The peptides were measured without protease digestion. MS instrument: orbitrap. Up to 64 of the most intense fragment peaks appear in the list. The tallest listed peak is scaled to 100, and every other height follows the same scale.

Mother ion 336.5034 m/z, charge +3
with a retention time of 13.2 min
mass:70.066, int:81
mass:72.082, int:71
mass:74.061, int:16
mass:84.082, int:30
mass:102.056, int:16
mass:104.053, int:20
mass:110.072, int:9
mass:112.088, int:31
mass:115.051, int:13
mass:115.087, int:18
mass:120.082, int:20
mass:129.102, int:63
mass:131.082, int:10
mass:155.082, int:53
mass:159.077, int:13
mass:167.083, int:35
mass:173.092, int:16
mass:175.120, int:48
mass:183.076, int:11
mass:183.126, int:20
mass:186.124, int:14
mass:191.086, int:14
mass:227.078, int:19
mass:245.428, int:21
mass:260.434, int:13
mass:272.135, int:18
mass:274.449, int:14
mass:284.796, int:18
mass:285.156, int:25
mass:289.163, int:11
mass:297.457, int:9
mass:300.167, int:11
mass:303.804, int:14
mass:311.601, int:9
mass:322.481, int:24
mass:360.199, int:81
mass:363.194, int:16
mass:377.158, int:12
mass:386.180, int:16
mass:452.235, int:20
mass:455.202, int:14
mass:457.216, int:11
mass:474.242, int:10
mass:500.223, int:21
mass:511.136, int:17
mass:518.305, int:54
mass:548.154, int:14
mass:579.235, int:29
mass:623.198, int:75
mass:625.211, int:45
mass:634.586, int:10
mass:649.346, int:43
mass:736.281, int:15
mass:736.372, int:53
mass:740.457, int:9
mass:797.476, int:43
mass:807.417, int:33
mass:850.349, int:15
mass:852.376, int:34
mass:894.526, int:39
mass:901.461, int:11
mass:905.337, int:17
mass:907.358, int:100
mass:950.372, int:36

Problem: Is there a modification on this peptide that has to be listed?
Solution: No.

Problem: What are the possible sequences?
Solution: {"EAASMSQKR": 0.99}

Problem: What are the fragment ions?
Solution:
  175.120 y1 +R
  518.305 y4 +SQK
  649.346 y5 +M
  736.372 y6 +S
  807.417 y7 +A
  183.076 b2-H2O
  102.056 a1
  173.092 a2
  84.082 imm. K-NH3
  104.053 imm. M
  112.088 imm. R-NH3

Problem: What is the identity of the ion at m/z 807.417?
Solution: That's y7 at m/z 807.417, in other words the last 7 residues (ASMSQKR), charge 1+.

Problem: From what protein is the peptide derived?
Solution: Nucleolar protein 6 (NOL6, Q9H6R4), residues 604 to 612.